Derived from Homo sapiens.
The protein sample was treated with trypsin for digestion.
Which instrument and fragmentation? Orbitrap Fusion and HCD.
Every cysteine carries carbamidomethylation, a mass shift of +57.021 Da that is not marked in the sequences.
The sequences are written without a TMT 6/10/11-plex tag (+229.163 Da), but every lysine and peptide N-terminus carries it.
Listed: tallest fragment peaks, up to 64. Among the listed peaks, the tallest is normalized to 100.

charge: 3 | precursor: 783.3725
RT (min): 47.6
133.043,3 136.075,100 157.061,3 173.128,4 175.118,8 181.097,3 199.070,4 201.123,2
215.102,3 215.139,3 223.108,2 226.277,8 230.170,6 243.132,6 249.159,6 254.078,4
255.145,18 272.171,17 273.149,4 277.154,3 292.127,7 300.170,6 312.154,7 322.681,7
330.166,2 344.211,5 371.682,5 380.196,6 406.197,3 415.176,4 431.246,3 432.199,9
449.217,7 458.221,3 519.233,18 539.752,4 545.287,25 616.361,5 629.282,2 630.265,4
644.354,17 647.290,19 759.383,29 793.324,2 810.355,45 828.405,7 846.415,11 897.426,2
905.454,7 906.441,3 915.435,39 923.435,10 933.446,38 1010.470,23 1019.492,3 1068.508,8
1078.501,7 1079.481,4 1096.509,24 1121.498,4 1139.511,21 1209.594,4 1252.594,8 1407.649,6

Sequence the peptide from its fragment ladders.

A precursor at m/z 783.3725 with charge 3+ means a neutral mass of 2347.096 Da.

y series, reading in from the C-terminus, initial value water plus a proton (19.018):
y1 175.118: +156.100 = R
y2 272.171: +97.053 = P
y3 432.199: +160.028 = C(+57.02)
y4 519.233: +87.034 = S
y5 647.290: +128.057 = Q
y6 810.355: +163.065 = Y
y7 923.435: +113.080 = L/I
y8 1010.470: +87.035 = S
y9 1139.511: +129.041 = E
y10 1252.594: +113.083 = L/I
Beyond the last y ion, up to the whole peptide (MH+): 1095.51 = a gap, left open

b-ion ladder, read starting at the N-terminus, from a single proton (1.007):
b1 344.211: +343.204 = N with the terminal +229.16
b2 431.246: +87.035 = S
b3 545.287: +114.041 = N
b4 644.354: +99.067 = V
b5 759.383: +115.029 = D
b6 846.415: +87.032 = S
b7 933.446: +87.031 = S
b8 1096.509: +163.063 = Y
b9 1209.594: +113.085 = L/I

Peptide match NSNVDSSYLESLYQSCPR; calc. mass 2347.095 Da. These steps cannot tell L from I.

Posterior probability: 99%
Ions assigned:
| m/z | ion |
|---|---|
| 175.118 | y1 +R |
| 272.171 | y2 +P |
| 432.199 | y3 +C |
| 519.233 | y4 +S |
| 647.290 | y5 +Q |
| 810.355 | y6 +Y |
| 923.435 | y7 +L |
| 1010.470 | y8 +S |
| 1139.511 | y9 +E |
| 1252.594 | y10 +L |
| 344.211 | b1 +N |
| 431.246 | b2 +S |
| 545.287 | b3 +N |
| 644.354 | b4 +V |
| 759.383 | b5 +D |
| 846.415 | b6 +S |
| 933.446 | b7 +S |
| 1096.509 | b8 +Y |
| 1209.594 | b9 +L |
| 255.145 | y2-NH3 |
| 415.176 | y3-NH3 |
| 629.282 | y5-H2O |
| 630.265 | y5-NH3 |
| 793.324 | y6-NH3 |
| 1121.498 | y9-H2O |
| 828.405 | b6-H2O |
| 915.435 | b7-H2O |
| 1078.501 | b8-H2O |
| 1079.481 | b8-NH3 |
| 1407.649 | b11-H2O |
| 616.361 | a4 |
| 905.454 | a7 |
| 1068.508 | a8 |
| 173.128 | internal-SL-CO |
| 201.123 | internal-SL |
| 215.102 | internal-VD |
| 215.139 | internal-LE-CO |
| 243.132 | internal-LE |
| 249.159 | internal-YL-CO |
| 277.154 | internal-YL |
| 292.127 | internal-YQ |
| 312.154 | internal-LES-H2O |
| 330.166 | internal-LES |
| 406.197 | internal-YLE |
| 133.043 | immonium C(cam) |
| 136.075 | immonium Y |
| 230.170 | intact tag |